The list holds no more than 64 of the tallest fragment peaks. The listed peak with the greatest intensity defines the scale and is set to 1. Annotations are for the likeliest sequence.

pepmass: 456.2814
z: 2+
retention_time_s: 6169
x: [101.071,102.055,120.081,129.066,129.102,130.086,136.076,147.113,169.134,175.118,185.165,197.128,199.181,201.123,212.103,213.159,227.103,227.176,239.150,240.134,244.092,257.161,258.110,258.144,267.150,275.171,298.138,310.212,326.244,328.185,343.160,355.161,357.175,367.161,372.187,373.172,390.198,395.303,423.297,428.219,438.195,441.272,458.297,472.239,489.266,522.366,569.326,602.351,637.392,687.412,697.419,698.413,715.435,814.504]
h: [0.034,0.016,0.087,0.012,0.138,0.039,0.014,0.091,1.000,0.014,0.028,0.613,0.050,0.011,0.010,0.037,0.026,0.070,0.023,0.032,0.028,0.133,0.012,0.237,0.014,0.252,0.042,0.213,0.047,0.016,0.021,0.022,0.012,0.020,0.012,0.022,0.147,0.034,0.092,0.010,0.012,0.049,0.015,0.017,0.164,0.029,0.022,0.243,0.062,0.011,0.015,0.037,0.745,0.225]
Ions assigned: y1 +K 147.11, y2 +Q 275.17, y3 +D 390.20, y4 +V 489.27, y5 +L 602.35, y6 +L 715.44, y7 +V 814.50, b2 +PV 197.13, b3 +L 310.21, b4 +L 423.30, b5 +V 522.37, b6 +D 637.39, y1-H2O 129.10, y1-NH3 130.09, y2-H2O 257.16, y2-NH3 258.14, y3-H2O 372.19, y3-NH3 373.17, y4-NH3 472.24, y6-H2O 697.42, y6-NH3 698.41, a2 169.13, a4 395.30, internal VL-CO 185.17, internal LL-CO 199.18, internal VL 213.16, internal LL 227.18, internal DQ 244.09, internal VLL 326.24, internal LVD 328.19, internal VDQ 343.16, internal LLVD 441.27, imm. Q 101.07
Matches:
#1 PVLLVDQK	0.99
Modified residues: none
Monoisotopic mass: 910.5488 Da
Error: -0.6 ppm
Intensity explained: 92%
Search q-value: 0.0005
Measured neutral mass: 910.548 Da
Cleavage: one end was not made by the enzyme
Order not fixed by the main ion series: none

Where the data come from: Digestion: trypsin. Instrument: Orbitrap Exploris 480; fragmentation: HCD.